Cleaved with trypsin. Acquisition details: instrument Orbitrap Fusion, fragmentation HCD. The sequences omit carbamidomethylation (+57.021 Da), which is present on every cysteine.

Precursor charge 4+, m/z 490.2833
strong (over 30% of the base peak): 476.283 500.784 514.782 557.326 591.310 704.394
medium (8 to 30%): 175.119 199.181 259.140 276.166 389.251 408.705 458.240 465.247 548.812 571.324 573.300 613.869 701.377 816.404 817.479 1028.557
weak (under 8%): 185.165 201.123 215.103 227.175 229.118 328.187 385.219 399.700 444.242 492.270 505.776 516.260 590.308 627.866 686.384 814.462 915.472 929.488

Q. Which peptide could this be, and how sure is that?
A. RVEMGKDVIILLDSITR 99%

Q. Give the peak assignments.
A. 175.119: y1; 199.181: internal-II-CO; 201.123: internal-SI; 215.103: internal-DV; 227.175: internal-II; 229.118: internal-VE; 259.140: y2-NH3; 276.166: y2; 328.187: internal-DVI; 385.219: b3; 389.251: y3; 399.700: b7-H2O 2+; 408.705: b7 2+; 458.240: b8 2+; 476.283: y4; 505.776: b9-H2O 2+; 514.782: b9 2+; 516.260: b4; 571.324: b10 2+; 573.300: y5-H2O; 591.310: y5; 627.866: b11 2+; 686.384: y6-H2O; 701.377: b6; 704.394: y6; 816.404: b7; 817.479: y7; 915.472: b8; 1028.557: b9

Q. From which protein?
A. Transcription termination factor Rho (rho, A0AA86AJW6, Sulfurospirillum multivorans), residues 306 to 322.